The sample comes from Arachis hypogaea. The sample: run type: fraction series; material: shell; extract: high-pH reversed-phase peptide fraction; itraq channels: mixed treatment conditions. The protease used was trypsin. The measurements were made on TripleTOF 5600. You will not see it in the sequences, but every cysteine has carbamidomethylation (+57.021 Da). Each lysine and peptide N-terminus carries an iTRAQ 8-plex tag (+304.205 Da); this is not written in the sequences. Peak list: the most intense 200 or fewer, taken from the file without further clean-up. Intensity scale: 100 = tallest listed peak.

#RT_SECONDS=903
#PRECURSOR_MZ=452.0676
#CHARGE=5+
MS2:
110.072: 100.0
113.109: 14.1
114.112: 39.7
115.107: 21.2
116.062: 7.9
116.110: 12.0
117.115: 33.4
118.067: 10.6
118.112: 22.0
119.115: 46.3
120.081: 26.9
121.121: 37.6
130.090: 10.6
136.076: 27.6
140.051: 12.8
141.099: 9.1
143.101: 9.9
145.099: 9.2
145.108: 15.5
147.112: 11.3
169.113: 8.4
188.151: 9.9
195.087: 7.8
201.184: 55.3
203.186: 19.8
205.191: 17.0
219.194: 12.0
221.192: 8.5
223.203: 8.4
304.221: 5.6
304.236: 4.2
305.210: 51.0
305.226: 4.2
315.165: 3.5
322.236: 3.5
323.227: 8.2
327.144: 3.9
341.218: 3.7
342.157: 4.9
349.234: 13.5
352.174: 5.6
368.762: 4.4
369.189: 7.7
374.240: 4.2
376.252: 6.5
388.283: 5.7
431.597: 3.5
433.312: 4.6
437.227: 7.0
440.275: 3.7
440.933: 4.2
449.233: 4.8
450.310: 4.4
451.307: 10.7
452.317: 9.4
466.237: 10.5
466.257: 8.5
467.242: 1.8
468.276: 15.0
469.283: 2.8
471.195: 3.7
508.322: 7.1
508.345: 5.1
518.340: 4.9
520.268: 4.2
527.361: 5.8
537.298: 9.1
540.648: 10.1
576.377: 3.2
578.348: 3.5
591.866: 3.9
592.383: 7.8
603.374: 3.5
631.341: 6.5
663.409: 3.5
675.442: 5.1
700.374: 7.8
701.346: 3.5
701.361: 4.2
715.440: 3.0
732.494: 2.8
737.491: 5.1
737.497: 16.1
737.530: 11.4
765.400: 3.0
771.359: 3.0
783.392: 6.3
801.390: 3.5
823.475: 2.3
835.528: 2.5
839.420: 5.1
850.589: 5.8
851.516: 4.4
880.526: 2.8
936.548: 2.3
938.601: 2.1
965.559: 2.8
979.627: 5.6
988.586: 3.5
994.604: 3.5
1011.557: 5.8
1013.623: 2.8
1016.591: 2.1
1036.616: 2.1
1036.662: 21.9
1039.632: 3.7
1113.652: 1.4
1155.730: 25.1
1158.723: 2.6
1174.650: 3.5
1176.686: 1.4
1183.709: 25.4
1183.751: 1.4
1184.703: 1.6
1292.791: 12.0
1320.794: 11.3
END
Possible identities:
1. KIEGFHIADEGK (99%)
Modified residues: only the fixed ones | Chemical formula: C81[13C]21H166N25[15N]3O28 | Precursor error: -1.1 ppm | Intensity explained: 47% | Bond coverage: 9 of 11 | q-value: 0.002 | Protein: Serine-threonine kinase receptor-associated protein (Ahy_A01g000403, A0A444WXJ6) | Taxon: Arachis hypogaea | Precursor neutral mass: 2255.302 Da | Stretches of unproven order: A8-D9, G11-K12
Peaks accounted for: 110.07 (H immonium), 305.21 (intact tag), 119.12 (reporter ion), 114.11 (reporter ion), 121.12 (reporter ion), 117.12 (reporter ion), 1183.71 (b5), 1155.73 (a5), 118.11 (reporter ion), 1036.66 (b4), 115.11 (reporter ion), 737.50 (b1), 113.11 (reporter ion), 1292.79 (a6), 116.11 (reporter ion), 1320.79 (b6), 540.65 (b9 3+), 537.30 (y7 2+), 592.38 (b5 2+), 850.59 (b2), 979.63 (b3), 508.35 (y2), 342.16 (int. GFH), 433.31 (y1-H2O), 440.93 (b6 3+), 471.20 (int. EGFH), 823.48 (y5), 936.55 (y6), 1184.70 (b5 isotope)